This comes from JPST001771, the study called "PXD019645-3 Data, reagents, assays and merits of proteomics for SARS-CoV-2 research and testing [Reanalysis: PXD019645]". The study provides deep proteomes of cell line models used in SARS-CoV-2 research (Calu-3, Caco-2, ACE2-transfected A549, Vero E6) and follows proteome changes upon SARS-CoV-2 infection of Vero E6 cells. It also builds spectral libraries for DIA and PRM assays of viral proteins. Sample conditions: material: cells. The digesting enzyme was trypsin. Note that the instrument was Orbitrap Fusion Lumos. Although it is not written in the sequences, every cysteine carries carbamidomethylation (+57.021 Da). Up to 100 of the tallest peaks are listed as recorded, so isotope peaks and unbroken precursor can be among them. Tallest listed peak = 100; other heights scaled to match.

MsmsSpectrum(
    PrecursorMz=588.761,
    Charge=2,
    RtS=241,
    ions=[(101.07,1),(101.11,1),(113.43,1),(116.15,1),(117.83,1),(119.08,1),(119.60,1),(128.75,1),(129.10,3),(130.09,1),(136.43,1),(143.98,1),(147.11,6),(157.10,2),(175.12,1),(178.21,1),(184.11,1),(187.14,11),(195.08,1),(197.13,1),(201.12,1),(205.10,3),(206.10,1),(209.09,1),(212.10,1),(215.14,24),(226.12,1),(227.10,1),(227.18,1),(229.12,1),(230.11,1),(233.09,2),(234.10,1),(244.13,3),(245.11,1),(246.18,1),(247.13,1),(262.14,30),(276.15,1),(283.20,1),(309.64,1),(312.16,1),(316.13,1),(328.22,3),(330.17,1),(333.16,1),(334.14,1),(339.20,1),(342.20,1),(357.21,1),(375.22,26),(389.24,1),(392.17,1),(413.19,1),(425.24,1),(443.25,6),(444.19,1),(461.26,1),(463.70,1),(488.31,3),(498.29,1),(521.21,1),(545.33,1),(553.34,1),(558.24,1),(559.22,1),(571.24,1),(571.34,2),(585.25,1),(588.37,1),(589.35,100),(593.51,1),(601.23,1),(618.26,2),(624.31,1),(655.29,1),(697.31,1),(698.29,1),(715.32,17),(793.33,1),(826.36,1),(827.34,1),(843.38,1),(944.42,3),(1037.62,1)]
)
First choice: TMTQPPEGCR (confidence 0.99)
Formula: C46H77N15O17S2
Share of listed intensity explained: 12%
Bond coverage: 7 of 9
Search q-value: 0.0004
Measured neutral mass: 1175.507 Da
Stretches of unproven order: T1-M2, G8-C9
Interpreted peaks:
175.12	y1
392.17	y3
521.21	y4
618.26	y5
309.64	y5^2+
715.32	y6
843.38	y7
944.42	y8
233.09	b2
334.14	b3
601.23	y5-17
697.31	y6-18
698.29	y6-17
826.36	y7-17
413.19	y7-18^2+
316.13	b3-18
444.19	b4-18
205.10	a2
101.07	imm(Q)
206.10	a2 M+1
234.10	b2 M+1